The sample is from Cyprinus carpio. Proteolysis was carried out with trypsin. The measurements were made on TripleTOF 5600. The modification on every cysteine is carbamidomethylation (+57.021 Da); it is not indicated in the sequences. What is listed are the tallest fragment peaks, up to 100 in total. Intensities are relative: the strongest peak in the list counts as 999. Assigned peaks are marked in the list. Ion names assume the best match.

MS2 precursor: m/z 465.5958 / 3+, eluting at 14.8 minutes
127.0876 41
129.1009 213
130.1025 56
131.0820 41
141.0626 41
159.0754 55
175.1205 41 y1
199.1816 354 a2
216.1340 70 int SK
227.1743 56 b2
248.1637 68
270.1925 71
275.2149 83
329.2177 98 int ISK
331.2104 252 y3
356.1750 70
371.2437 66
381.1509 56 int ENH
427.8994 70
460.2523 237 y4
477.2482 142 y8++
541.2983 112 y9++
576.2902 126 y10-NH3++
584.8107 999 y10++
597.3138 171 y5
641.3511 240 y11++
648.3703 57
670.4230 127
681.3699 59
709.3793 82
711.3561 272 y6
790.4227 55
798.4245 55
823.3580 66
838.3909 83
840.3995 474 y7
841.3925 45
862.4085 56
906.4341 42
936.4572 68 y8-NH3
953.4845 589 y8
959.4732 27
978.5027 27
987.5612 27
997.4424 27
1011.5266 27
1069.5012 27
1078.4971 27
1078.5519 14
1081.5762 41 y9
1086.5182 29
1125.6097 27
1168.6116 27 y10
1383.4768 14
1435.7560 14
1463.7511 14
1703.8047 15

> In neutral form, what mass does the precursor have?
Result 1393.766 Da; calc: (m/z − 1.00728) × 3.

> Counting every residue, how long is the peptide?
Number of residues: 12.

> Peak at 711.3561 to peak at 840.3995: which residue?
The residue matching the gap of 129.0434 is glutamate (E), residue mass 129.0426.

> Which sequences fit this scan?
IISKLENHEGVR, 0.99

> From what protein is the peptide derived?
Pyruvate kinase (A0A8C2FUN7), residues 359 to 370; number of other genes with the same peptide: 91.

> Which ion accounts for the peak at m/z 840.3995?
Peak m/z 840.3995 -> y7: the last 7 residues (ENHEGVR), charge 1+.